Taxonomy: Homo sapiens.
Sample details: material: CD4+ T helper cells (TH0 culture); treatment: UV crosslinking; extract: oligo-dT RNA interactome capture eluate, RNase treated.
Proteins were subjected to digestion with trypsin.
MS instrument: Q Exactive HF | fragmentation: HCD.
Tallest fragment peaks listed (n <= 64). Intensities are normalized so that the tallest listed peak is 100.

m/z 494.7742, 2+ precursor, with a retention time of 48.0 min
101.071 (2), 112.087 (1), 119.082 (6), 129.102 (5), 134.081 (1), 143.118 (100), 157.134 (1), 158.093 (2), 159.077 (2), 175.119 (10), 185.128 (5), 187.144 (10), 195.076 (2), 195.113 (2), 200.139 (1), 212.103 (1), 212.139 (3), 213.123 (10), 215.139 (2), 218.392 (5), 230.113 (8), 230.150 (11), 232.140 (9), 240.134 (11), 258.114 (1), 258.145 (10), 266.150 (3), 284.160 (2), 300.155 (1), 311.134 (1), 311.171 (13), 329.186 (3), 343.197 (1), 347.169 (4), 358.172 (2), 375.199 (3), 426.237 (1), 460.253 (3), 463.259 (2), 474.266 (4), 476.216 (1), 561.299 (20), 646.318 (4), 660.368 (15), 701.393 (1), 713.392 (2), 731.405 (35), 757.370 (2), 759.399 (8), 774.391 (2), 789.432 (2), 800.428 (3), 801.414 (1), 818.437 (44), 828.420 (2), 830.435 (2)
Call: (+57.02)-ISAVSVAER
Probability correct: 75%
Observed mass: 987.534 Da
Fragment matches:
112.087	imm(R-17)
143.118	a1
158.093	y1-17
159.077	internal SA
175.119	y1
230.150	a2
240.134	b2-18
258.145	b2
300.155	internal VAE
311.171	b3-18
329.186	b3
358.172	y3-17
375.199	y3
474.266	y4
561.299	y5
660.368	y6
713.392	y7-18
731.405	y7
800.428	y8-18
801.414	y8-17
818.437	y8